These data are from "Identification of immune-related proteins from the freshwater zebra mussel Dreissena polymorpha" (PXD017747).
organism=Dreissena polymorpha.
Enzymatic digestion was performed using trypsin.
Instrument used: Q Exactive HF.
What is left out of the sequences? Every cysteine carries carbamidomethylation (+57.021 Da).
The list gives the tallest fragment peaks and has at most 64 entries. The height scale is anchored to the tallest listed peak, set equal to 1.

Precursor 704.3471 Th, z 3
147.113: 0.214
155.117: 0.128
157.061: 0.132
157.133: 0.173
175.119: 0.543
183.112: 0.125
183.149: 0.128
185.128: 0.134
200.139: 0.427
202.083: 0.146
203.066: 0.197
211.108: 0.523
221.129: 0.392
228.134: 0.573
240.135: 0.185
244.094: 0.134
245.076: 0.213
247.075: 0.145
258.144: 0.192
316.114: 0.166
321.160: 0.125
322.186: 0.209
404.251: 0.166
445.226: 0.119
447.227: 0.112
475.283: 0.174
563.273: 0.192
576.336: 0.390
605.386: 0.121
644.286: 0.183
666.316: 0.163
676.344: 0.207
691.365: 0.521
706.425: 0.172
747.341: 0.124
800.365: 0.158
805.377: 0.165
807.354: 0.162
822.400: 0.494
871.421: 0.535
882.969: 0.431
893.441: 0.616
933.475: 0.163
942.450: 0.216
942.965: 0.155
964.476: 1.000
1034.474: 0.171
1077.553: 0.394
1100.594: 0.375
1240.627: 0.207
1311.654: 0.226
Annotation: y1 at 147.113, y3 at 404.251, y4 at 475.283, y5 at 576.336, y6 at 691.365, y7 at 822.400, y8 at 893.441, y8++ at 447.227, y9 at 964.476, y10 at 1077.553, y11 at 1240.627, y12 at 1311.654, y17++ at 942.450, b2 at 228.134, b7 at 800.365, b8 at 871.421, b9 at 1034.474, y2-H2O at 258.144, y7-NH3 at 805.377, b2-NH3 at 211.108, a2 at 200.139, internal IA-CO at 157.133, internal IA at 185.128, internal QD at 244.094, internal DE at 245.076, internal MD at 247.075, internal DEA at 316.114
Interpretation: VQDEAEKAYIAAMDTAKEK, probability 99%
Chemical formula: C90H147N23O33S
Monoisotopic mass: 2110.0252 Da
Share of listed intensity explained: 63%
Bonds covered: 12 of 18
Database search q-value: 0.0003
Source protein: 14-3-3 domain-containing protein (DPMN_189858, A0A9D4IB75)
Precursor neutral mass: 2110.019 Da
Residues the ladder does not order: V1-Q2, D3-K7, K17-E18